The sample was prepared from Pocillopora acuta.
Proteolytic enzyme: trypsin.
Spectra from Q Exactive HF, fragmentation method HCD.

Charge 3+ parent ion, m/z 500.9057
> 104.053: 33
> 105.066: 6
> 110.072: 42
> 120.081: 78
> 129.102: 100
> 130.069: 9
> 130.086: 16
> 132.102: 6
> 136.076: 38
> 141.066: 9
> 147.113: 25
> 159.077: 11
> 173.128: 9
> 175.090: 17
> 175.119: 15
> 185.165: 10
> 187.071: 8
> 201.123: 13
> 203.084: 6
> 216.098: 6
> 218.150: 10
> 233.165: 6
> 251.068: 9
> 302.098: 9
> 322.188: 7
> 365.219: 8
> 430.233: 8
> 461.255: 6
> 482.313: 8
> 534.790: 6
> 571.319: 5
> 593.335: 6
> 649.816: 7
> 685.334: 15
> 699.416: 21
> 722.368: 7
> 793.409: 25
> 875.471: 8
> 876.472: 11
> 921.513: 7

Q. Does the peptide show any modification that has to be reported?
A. Modifications to report: none.

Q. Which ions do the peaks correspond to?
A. 147.113 y1 +K | 218.150 y2 +A | 365.219 y3 +F | 593.335 y5 +VE | 722.368 y6 +E | 793.409 y7 +A | 461.255 y8++ +K | 534.790 y9++ +F | 649.816 y11++ +DD | 685.334 y12++ +A | 203.084 b2 +MA | 129.102 y1-H2O | 130.086 y1-NH3 | 201.123 y2-NH3 | 175.090 a2 | 159.077 internal AD-CO | 187.071 internal AD | 302.098 internal ADD | 104.053 immonium M | 120.081 immonium F

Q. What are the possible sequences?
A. MADDFKAEVEFAK, 99%

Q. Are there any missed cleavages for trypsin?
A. 1 skipped, after K6.